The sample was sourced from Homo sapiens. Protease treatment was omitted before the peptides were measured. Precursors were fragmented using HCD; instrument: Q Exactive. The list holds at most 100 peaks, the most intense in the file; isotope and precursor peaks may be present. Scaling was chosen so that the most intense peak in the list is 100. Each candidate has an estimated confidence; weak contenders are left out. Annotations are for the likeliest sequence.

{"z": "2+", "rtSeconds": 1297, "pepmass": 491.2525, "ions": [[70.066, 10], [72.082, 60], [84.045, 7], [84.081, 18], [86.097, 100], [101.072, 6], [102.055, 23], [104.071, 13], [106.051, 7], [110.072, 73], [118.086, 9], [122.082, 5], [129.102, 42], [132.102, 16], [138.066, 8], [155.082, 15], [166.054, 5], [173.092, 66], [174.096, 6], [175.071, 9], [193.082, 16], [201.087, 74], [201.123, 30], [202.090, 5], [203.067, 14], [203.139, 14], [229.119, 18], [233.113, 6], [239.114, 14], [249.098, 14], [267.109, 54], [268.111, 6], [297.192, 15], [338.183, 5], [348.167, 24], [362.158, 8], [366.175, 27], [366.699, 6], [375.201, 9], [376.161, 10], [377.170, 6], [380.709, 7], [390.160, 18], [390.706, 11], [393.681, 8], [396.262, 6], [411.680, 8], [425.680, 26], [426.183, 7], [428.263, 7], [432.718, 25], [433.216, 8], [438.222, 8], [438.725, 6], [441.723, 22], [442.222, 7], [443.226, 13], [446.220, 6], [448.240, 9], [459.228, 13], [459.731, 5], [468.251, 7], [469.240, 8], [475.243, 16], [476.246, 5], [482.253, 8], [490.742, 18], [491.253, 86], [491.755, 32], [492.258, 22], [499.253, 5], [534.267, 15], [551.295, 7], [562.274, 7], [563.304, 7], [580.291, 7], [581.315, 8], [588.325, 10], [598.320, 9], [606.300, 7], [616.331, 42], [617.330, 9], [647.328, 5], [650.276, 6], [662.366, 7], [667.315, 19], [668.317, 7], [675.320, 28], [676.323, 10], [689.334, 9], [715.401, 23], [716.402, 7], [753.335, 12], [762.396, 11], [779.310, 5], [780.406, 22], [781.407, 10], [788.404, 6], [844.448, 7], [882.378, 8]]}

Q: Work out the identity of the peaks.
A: 118.086 = y1, 233.113 = y2, 448.240 = y4, 616.331 = y6, 715.401 = y7, 844.448 = y8, 267.109 = b2, 366.175 = b3, 534.267 = b5, 662.366 = b6, 375.201 = b7^2+, 432.718 = b8^2+, 598.320 = y6-18, 249.098 = b2-18, 348.167 = b3-18, 239.114 = a2, 338.183 = a3, 482.253 = prec-18^2+, 491.253 = prec^2+, 297.192 = internal PAK, 396.262 = internal VPAK, 499.253 = internal PAKSD, 70.066 = immonium P, 72.082 = immonium V, 84.045 = immonium E-18, 84.081 = immonium K-17, 102.055 = immonium E, 110.072 = immonium H, 268.111 = b2 isotope, 433.216 = b8^2+ isotope, 491.755 = prec^2+ isotope, 492.258 = prec^2+ 2nd isotope, 617.330 = y6 isotope, 716.402 = y7 isotope

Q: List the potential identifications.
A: HEVPAKSDV, high
Likely interfering peptide: VEM(ox)HHEAL/2 at m/z 491.23, with 132.102 = y1, 203.139 = y2, 229.119 = b2, 469.240 = y4, 606.300 = y5, 650.276 = b5, 753.335 = y6, 779.310 = b6, 882.378 = y7